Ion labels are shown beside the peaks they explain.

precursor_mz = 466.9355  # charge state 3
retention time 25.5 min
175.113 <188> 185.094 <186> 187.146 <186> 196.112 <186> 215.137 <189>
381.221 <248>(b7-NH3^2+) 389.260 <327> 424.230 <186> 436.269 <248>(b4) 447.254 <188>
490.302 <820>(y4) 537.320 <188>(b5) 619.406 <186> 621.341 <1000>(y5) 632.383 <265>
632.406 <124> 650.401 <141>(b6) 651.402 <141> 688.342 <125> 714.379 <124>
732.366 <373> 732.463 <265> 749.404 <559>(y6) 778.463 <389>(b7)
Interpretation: KGHLTLQMTTLR
How sure: strong
Other possibilities: none in contention
PTMs: none
Molecular formula: C60H107N19O17S
Precursor mass error: +2.4 ppm
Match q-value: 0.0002
Neutral mass: 1397.785 Da
Order not fixed by the main ion series: K1-L4, T9-R12

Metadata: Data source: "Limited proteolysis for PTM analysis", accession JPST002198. Protein digestion was performed with trypsin. Run on TripleTOF 5600.